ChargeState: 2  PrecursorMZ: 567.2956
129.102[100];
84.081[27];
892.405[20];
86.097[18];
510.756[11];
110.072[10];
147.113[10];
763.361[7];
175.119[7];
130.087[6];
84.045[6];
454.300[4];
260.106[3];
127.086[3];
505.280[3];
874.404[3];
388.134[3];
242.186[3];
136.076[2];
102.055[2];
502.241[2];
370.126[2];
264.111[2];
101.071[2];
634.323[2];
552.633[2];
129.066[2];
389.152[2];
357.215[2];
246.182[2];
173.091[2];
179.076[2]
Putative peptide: IKEEEMQVK [secure, 99%]
Calculated monoisotopic mass: 1132.5798 Da
Precursor mass error: -2.8 ppm
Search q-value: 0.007
Source protein: Band 7 domain-containing protein (DPMN_150656, A0A9D4FI36)
Location: 250-258
Species: Dreissena polymorpha
Peak assignments:
129.102[100] (y1-H2O+);
84.081[27] (K-NH3 immonium);
892.405[20] (y7+);
86.097[18] (L/I immonium);
510.756[11] (y8++);
110.072[10] (?);
147.113[10] (y1+);
763.361[7] (y6+);
175.119[7] (?);
130.087[6] (y1-NH3+);
84.045[6] (E-H2O immonium);
454.300[4] (?);
260.106[3] (?);
127.086[3] (?);
505.280[3] (y4+);
874.404[3] (y7-H2O+);
388.134[3] (int(EEE));
242.186[3] (b2+);
136.076[2] (?);
102.055[2] (E immonium);
502.241[2] (y8-NH3++);
370.126[2] (int(EEE-H2O));
264.111[2] (?);
101.071[2] (Q immonium);
634.323[2] (y5+);
552.633[2] (?);
129.066[2] (?);
389.152[2] (int(EMQ));
357.215[2] (y3-NH3+);
246.182[2] (y2+);
173.091[2] (?);
179.076[2] (?)

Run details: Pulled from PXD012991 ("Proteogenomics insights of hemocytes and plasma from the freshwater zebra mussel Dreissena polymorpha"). Derived from Dreissena polymorpha. Proteolysis was carried out with trypsin. Recorded on Q Exactive.